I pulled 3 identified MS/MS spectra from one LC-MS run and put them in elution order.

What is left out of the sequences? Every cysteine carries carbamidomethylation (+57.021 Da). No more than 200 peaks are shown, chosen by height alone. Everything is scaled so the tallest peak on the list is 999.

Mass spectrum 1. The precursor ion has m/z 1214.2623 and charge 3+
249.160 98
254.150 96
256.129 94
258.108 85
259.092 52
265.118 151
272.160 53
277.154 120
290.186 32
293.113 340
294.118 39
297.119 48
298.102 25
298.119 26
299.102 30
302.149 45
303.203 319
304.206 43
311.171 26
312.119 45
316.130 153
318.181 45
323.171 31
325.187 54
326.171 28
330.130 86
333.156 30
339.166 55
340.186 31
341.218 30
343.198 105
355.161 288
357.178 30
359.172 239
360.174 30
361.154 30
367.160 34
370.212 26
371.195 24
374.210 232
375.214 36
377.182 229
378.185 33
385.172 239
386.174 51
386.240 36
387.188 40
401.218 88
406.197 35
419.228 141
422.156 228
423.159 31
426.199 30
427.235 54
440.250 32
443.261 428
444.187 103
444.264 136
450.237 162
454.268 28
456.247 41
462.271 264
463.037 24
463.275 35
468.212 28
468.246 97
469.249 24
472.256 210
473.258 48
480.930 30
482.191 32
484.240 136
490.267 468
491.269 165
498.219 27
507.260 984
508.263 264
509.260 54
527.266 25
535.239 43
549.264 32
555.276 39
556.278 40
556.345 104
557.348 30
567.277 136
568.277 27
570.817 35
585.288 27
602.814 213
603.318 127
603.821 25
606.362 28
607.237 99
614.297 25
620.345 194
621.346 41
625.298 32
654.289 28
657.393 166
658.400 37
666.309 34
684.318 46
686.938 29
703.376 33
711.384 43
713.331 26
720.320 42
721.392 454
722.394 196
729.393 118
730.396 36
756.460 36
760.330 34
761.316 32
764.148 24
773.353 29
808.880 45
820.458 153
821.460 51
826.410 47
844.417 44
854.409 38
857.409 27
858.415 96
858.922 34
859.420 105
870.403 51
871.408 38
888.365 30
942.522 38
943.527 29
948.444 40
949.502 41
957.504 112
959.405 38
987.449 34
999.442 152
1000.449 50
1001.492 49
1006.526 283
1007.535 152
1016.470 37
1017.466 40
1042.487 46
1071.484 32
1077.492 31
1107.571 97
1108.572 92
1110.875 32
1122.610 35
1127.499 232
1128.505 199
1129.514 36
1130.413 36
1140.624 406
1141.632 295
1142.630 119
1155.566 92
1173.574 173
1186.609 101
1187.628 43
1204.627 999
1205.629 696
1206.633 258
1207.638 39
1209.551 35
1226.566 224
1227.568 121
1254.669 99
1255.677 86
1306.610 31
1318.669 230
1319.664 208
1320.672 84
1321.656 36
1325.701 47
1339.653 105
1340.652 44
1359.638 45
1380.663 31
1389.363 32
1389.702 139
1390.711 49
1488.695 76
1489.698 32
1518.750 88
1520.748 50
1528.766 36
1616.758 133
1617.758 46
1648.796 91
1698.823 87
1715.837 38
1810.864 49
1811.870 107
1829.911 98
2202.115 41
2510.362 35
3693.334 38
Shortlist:
1) FGITAPAADLSEWEQVIYEEANPTGEVTIGM(ox)VGK isolated at M+2 (confidence 0.99)
Modified residues: oxidation on M31
Fragment annotation:
- 249.160: internal IY-CO
- 254.150: internal GIT-H2O
- 256.129: internal PTG
- 258.108: internal EQ
- 259.092: internal EE
- 265.118: internal YE-CO
- 272.160: internal GIT
- 277.154: internal IY
- 290.186: a3
- 293.113: internal YE
- 294.118: internal YE isotope
- 298.119: internal EW-H2O
- 303.203: y3
- 304.206: y3 isotope
- 311.171: internal APAA
- 312.119: internal EEA-H2O
- 316.130: internal EW
- 318.181: b3
- 330.130: internal EEA
- 339.166: internal EQV-H2O
- 341.218: internal QVI
- 343.198: internal GITA
- 355.161: internal PAAD
- 357.178: internal EQV
- 361.154: internal GM(ox)VG
- 371.195: internal AADL
- 385.172: internal PTGE
- 386.174: internal PTGE isotope
- 386.240: y4-CH4SO
- 387.188: internal ADLS
- 401.218: b4-H2O
- 406.197: internal IYE
- 419.228: b4
- 422.156: internal YEE
- 423.159: internal YEE isotope
- 443.261: y5-CH4SO
- 444.187: internal WEQ
- 444.264: y5-CH4SO isotope
- 450.237: y4
- 462.271: a5
- 463.275: a5 isotope
- 468.246: internal PAADL
- 469.249: internal PAADL isotope
- 472.256: b5-H2O
- 473.258: b5-H2O isotope
- 484.240: internal PTGEV
- 490.267: b5
- 491.269: b5 isotope
- 507.260: y5
- 508.263: y5 isotope
- 535.239: internal IYEE
- 555.276: internal PAADLS
- 556.278: internal PAADLS isotope
- 556.345: y6-CH4SO
- 557.348: y6-CH4SO isotope
- 570.817: y12-CH4SO^2+
- 585.288: internal PTGEVT
- 602.814: y12^2+
- 603.318: y12^2+ isotope
- 603.821: y12^2+ 2nd isotope
- 620.345: y6
- 621.346: y6 isotope
- 657.393: y7-CH4SO
- 658.400: y7-CH4SO isotope
- 703.376: y7-H2O
- 711.384: b8-H2O
- 721.392: y7
- 722.394: y7 isotope
- 729.393: b8
- 730.396: b8 isotope
- 756.460: y8-CH4SO
- 820.458: y8
- 821.460: y8 isotope
- 826.410: b9-H2O
- 844.417: b9
- 942.522: y10-CH4SO
- 943.527: y10-CH4SO isotope
- 949.502: y9
- 957.504: b10
- 1006.526: y10
- 1007.535: y10 isotope
- 1107.571: y11
- 1108.572: y11 isotope
- 1140.624: y12-CH4SO
- 1141.632: y12-CH4SO isotope
- 1142.630: y12-CH4SO 2nd isotope
- 1155.566: b12-H2O
- 1173.574: b12
- 1186.609: y12-H2O
- 1204.627: y12
- 1205.629: y12 isotope
- 1206.633: y12 2nd isotope
- 1207.638: y12 3rd isotope
- 1254.669: y13-CH4SO
- 1255.677: y13-CH4SO isotope
- 1318.669: y13
- 1319.664: y13 isotope
- 1320.672: y13 2nd isotope
- 1325.701: y14-CH4SO
- 1389.702: y14
- 1390.711: y14 isotope
- 1488.695: b14
- 1489.698: b14 isotope
- 1518.750: y15
- 1616.758: b15
- 1617.758: b15 isotope
- 1715.837: b16
- 1810.864: y17
- 1811.870: b17-NH3

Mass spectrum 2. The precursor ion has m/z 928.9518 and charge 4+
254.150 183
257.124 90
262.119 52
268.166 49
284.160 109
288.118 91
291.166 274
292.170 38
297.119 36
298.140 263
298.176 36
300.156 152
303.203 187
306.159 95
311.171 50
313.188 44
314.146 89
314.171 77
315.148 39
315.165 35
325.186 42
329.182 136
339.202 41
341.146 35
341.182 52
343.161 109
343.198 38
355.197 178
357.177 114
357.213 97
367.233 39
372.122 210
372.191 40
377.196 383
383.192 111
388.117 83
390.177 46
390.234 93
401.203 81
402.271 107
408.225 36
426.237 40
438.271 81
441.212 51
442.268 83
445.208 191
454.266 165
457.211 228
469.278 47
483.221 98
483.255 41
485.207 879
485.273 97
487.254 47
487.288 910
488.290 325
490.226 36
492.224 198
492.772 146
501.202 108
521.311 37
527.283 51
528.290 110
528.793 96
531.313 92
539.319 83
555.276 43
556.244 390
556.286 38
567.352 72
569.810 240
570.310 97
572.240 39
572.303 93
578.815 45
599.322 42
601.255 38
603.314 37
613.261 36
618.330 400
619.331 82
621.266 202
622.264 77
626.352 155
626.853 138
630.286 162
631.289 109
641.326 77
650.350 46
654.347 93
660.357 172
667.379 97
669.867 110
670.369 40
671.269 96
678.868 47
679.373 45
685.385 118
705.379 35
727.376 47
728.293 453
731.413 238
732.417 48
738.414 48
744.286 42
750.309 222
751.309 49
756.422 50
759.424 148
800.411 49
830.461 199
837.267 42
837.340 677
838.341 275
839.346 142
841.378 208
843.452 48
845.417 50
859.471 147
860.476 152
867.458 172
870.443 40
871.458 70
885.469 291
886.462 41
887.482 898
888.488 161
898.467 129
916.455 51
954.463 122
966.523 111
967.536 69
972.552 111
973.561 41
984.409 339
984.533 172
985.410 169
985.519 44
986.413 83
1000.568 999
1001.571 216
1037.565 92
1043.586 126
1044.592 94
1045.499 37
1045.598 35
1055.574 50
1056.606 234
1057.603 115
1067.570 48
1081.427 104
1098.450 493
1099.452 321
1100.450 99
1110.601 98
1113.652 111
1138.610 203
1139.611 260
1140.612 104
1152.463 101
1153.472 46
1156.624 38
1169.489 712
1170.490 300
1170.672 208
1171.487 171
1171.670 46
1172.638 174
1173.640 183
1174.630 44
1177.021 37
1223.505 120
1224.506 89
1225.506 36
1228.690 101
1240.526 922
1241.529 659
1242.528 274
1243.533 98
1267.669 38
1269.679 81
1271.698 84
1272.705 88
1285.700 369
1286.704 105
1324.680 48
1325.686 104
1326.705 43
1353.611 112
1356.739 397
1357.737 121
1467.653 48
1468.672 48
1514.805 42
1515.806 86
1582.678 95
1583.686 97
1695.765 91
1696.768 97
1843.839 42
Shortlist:
1) LAATQSIAEVATLSAEANQFLDNIAANFSEEDAMR isolated at M+1 (confidence 0.95)
Modified residues: none
Fragment annotation:
- 257.124: internal AAN
- 288.118: internal SAE
- 300.156: internal AEV
- 306.159: y2
- 311.171: internal QSI-H2O
- 314.146: internal ANQ
- 314.171: internal IAE
- 315.148: internal ANQ isotope
- 329.182: internal QSI
- 339.202: b4-H2O
- 343.161: internal LDN
- 357.213: b4
- 372.191: internal AATQ
- 377.196: y3
- 390.177: internal NQF
- 401.203: internal SIAE
- 485.273: b5
- 490.226: internal FLDN
- 492.224: y4
- 555.276: b6-NH3
- 572.303: b6
- 621.266: y5
- 667.379: b7-H2O
- 685.385: b7
- 738.414: b8-H2O
- 750.309: y6
- 751.309: y6 isotope
- 756.422: b8
- 837.340: y7
- 838.341: y7 isotope
- 839.346: y7 2nd isotope
- 867.458: b9-H2O
- 885.469: b9
- 966.523: b10-H2O
- 984.409: y8
- 984.533: b10
- 985.410: y8 isotope
- 986.413: y8 2nd isotope
- 1037.565: b11-H2O
- 1055.574: b11
- 1081.427: y9-NH3
- 1098.450: y9
- 1099.452: y9 isotope
- 1100.450: y9 2nd isotope
- 1138.610: b12-H2O
- 1139.611: b12-H2O isotope
- 1140.612: b12-H2O 2nd isotope
- 1152.463: y10-NH3
- 1153.472: y10-NH3 isotope
- 1156.624: b12
- 1169.489: y10
- 1170.490: y10 isotope
- 1171.487: y10 2nd isotope
- 1223.505: y11-NH3
- 1224.506: y11-NH3 isotope
- 1225.506: y11-NH3 2nd isotope
- 1240.526: y11
- 1241.529: y11 isotope
- 1242.528: y11 2nd isotope
- 1243.533: y11 3rd isotope
- 1353.611: y12
- 1356.739: b14
- 1357.737: b14 isotope
- 1467.653: y13
- 1582.678: y14
- 1583.686: y14 isotope
- 1695.765: y15
- 1696.768: y15 isotope

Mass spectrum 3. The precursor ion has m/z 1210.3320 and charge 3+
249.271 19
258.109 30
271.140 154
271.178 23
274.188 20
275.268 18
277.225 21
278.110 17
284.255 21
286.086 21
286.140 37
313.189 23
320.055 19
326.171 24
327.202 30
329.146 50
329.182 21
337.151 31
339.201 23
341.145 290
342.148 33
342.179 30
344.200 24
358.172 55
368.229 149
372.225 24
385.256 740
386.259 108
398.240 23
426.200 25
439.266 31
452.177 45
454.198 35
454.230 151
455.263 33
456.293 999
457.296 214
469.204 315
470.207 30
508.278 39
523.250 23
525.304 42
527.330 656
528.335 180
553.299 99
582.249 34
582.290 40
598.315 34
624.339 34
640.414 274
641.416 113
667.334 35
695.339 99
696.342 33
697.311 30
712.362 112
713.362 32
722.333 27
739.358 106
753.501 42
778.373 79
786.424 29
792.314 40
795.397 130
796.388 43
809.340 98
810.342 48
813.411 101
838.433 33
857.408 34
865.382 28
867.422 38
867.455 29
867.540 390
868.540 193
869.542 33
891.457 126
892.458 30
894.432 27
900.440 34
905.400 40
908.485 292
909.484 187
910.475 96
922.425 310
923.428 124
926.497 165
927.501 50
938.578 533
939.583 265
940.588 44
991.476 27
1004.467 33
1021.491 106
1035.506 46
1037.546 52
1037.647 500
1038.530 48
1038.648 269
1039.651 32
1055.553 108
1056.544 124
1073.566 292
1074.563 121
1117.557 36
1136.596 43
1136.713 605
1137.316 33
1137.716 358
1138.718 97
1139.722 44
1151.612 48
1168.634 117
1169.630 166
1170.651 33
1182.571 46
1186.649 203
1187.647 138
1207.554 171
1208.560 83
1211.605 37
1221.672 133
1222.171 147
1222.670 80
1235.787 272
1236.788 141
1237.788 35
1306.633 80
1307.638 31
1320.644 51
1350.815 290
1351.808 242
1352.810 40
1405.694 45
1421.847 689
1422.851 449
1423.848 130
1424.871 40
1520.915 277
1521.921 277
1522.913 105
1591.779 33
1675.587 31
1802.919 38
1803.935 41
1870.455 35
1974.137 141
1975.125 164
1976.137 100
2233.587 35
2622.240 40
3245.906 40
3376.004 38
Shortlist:
1) NGVAEQLTLFLPQDQPENLVADVVVANILAAPLR isolated at M+1 (confidence 0.99)
Modified residues: none
Fragment annotation:
- 258.109: internal EQ
- 271.140: b3
- 271.178: y2-NH3
- 286.140: internal VAD
- 327.202: internal NLV
- 329.146: internal AEQ
- 339.201: internal LPQ
- 341.145: internal PQD
- 342.148: internal PQD isotope
- 342.179: b4
- 368.229: y3-NH3
- 385.256: y3
- 386.259: y3 isotope
- 398.240: internal NLVA
- 439.266: y4-NH3
- 454.198: b5-NH3
- 454.230: internal LPQD
- 456.293: y4
- 457.296: y4 isotope
- 469.204: internal PQDQ
- 470.207: internal PQDQ isotope
- 527.330: y5
- 528.335: y5 isotope
- 553.299: internal PENLV
- 582.249: b6-NH3
- 624.339: internal PENLVA
- 640.414: y6
- 641.416: y6 isotope
- 695.339: b7-NH3
- 696.342: b7-NH3 isotope
- 712.362: b7
- 713.362: b7 isotope
- 753.501: y7
- 795.397: b8-H2O
- 796.388: b8-NH3
- 813.411: b8
- 867.540: y8
- 868.540: y8 isotope
- 869.542: y8 2nd isotope
- 908.485: b9-H2O
- 909.484: b9-H2O isotope
- 926.497: b9
- 927.501: b9 isotope
- 938.578: y9
- 939.583: y9 isotope
- 940.588: y9 2nd isotope
- 1037.647: y10
- 1038.648: y10 isotope
- 1039.651: y10 2nd isotope
- 1055.553: b10-H2O
- 1056.544: b10-NH3
- 1073.566: b10
- 1074.563: b10 isotope
- 1136.713: y11
- 1137.716: y11 isotope
- 1138.718: y11 2nd isotope
- 1139.722: y11 3rd isotope
- 1168.634: b11-H2O
- 1169.630: b11-NH3
- 1186.649: b11
- 1187.647: b11 isotope
- 1221.672: y23^2+
- 1222.171: y23^2+ isotope
- 1222.670: y23^2+ 2nd isotope
- 1235.787: y12
- 1236.788: y12 isotope
- 1237.788: y12 2nd isotope
- 1350.815: y13
- 1351.808: y13 isotope
- 1352.810: y13 2nd isotope
- 1421.847: y14
- 1422.851: y14 isotope
- 1423.848: y14 2nd isotope
- 1520.915: y15
- 1521.921: y15 isotope
- 1522.913: y15 2nd isotope
- 1974.137: y19
- 1975.125: y19 isotope
- 1976.137: y19 2nd isotope

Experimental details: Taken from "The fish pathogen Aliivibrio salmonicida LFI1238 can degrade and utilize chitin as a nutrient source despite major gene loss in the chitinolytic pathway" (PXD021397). Material from Aliivibrio salmonicida LFI1238 was analysed. The sample: strain: LFI1238; medium: minimal medium with 1% beta-chitin as sole carbon source; time: mid-exponential phase. The proteins had been digested by trypsin. The instrument in this experiment was Q Exactive; ions were fragmented by HCD.